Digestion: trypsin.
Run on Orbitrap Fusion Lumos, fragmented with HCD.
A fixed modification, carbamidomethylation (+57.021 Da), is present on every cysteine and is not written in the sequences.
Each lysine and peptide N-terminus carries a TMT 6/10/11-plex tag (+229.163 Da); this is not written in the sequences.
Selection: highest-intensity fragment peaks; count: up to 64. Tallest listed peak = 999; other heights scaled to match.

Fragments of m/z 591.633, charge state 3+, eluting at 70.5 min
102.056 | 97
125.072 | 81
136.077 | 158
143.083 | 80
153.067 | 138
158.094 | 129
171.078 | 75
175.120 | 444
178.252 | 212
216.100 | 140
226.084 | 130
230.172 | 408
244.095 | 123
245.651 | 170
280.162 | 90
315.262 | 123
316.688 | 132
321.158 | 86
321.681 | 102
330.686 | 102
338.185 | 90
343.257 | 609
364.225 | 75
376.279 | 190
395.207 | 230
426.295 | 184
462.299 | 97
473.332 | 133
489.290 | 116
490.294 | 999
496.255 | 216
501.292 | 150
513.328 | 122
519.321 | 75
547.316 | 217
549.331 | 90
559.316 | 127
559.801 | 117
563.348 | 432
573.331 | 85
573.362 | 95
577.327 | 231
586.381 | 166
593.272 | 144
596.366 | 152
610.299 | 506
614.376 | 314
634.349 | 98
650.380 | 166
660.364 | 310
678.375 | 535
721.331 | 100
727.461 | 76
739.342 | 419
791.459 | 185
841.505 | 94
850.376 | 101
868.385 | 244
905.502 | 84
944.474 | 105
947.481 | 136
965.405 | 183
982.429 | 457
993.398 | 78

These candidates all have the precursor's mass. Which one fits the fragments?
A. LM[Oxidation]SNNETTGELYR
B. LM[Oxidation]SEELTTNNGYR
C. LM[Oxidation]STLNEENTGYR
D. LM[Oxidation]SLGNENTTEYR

Candidate C, LM[Oxidation]STLNEENTGYR.

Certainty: almost certain, 99%
Labelled peaks:
imm. E	102.056
imm. Y	136.077
y1-NH3	158.094
y1	175.120
internal NT	216.100
internal NE-H2O	226.084
cleaved tag	230.172
internal NE	244.095
a1	315.262
y2-NH3	321.158
y2	338.185
b1	343.257
y3	395.207
b2-CH4SO	426.295
a2	462.299
b2	490.294
y4	496.255
b3-CH4SO	513.328
a3	549.331
b3-H2O	559.316
b3	577.327
y5-NH3	593.272
y5	610.299
b4-CH4SO	614.376
a4	650.380
b4-H2O	660.364
b4	678.375
y6-H2O	721.331
b5-CH4SO	727.461
y6	739.342
b5	791.459
b6-CH4SO	841.505
y7-H2O	850.376
y7	868.385
b6	905.502
y8-NH3	965.405
y8	982.429